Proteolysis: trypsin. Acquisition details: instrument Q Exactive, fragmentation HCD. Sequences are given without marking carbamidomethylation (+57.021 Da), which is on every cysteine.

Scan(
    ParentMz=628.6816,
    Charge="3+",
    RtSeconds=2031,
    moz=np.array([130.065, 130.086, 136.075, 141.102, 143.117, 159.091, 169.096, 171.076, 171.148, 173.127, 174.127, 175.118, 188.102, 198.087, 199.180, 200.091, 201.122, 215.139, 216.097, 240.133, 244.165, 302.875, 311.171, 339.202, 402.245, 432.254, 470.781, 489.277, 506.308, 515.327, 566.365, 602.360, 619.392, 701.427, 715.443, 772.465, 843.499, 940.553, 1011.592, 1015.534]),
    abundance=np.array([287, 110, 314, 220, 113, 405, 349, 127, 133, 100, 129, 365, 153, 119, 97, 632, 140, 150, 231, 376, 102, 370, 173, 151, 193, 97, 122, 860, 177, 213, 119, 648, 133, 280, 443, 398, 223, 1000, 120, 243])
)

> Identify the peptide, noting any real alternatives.
NTISAVTWAPAAVLGTVGR
Chance of being right: 0.99

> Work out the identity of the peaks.
141.102 = int(AP-28), 159.091 = immonium W, 169.096 = int(AP), 173.127 = int(IS-28), 175.118 = y1, 188.102 = a2, 198.087 = b2-18, 201.122 = int(IS), 215.139 = int(TI), 216.097 = b2, 240.133 = int(APA), 311.171 = b3-18, 339.202 = int(PAAV), 432.254 = y4, 470.781 = y10^2, 489.277 = y5, 602.360 = y6, 701.427 = y7, 772.465 = y8, 843.499 = y9, 940.553 = y10, 1011.592 = y11

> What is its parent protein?
Perilipin-1 (Plin1, Q8CGN5), residues 347 to 365.

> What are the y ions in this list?
y1, y4, y5, y6, y7, y8, y9, y10 and y11.

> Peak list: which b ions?
b2.